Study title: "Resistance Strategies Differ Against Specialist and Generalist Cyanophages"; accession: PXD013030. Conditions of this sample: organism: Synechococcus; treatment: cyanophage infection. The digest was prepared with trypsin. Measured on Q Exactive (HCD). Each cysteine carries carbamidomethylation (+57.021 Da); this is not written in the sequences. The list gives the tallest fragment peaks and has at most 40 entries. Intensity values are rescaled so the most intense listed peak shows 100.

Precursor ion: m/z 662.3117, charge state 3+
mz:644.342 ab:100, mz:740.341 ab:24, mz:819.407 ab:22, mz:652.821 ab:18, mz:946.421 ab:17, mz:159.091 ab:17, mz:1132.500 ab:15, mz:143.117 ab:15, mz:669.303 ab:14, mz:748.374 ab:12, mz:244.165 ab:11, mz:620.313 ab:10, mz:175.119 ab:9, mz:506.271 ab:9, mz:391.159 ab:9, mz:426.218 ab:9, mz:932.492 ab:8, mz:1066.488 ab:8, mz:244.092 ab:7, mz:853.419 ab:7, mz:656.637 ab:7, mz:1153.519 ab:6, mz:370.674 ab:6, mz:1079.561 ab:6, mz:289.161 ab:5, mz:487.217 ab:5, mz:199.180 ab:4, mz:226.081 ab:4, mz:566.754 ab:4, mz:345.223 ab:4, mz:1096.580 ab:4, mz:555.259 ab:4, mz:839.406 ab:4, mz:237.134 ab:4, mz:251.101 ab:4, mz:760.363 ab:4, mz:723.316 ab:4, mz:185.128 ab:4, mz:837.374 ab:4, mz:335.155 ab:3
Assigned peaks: 175.119 = y1, 289.161 = y3, 426.218 = y4, 555.259 = y5, 669.303 = y6, 335.155 = y6++, 740.341 = y7, 370.674 = y7++, 853.419 = y8, 760.363 = b6, 946.421 = b8, 1132.500 = b9, 566.754 = b9++, 723.316 = y7-NH3, 251.101 = a2, 656.637 = precursor-NH3+++, 159.091 = W immonium
Match: DYLRPDGEWLANEHGGR
Confidence in the match: 99%
Theoretical neutral mass: 1983.9187 Da | Error: -2.8 ppm | Bonds covered: 9 of 16 | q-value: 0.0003 | Order not fixed by the main ion series: D1-D6, G7-E8